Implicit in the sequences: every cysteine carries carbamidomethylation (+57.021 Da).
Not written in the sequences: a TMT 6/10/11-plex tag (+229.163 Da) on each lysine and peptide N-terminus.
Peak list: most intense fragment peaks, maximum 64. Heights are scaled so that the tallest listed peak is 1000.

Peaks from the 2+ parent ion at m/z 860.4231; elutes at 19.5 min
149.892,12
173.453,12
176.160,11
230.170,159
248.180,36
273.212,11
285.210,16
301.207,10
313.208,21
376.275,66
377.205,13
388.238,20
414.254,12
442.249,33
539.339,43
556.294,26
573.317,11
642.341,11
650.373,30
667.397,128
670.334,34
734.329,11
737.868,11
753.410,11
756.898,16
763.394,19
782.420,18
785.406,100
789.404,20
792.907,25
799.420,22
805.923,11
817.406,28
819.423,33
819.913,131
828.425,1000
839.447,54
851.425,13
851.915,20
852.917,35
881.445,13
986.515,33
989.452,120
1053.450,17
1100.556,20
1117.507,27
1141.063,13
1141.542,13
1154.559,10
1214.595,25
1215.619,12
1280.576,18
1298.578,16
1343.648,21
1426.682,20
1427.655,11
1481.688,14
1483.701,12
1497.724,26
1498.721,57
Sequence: M[Oxidation]ENNFGDQYK (99%)
Mods: oxidation on M1
Formula: C69[13C]8H116N16[15N]2O24S
Explained intensity: 70%
Bond coverage: 9 of 9
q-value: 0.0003
Precursor neutral mass: 1718.832 Da
Marked peaks: 376.28 y1; 539.34 y2; 667.40 y3; 782.42 y4; 839.45 y5; 986.52 y6; 1100.56 y7; 1214.60 y8; 1343.65 y9; 377.21 b1; 734.33 b4; 1053.45 b7; 650.37 y3-NH3; 442.25 b2-CH4SO; 556.29 b3-CH4SO; 670.33 b4-CH4SO; 817.41 b5-CH4SO; 989.45 b7-CH4SO; 1117.51 b8-CH4SO; 1280.58 b9-CH4SO; 828.43 prec-CH4SO++; 851.43 prec-H2O++; 851.92 prec-NH3++; 230.17 tag ion

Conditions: The sample derives from Arabidopsis thaliana. Proteolysis: trypsin. The measurements used Q Exactive as the mass spectrometer and HCD for fragmentation.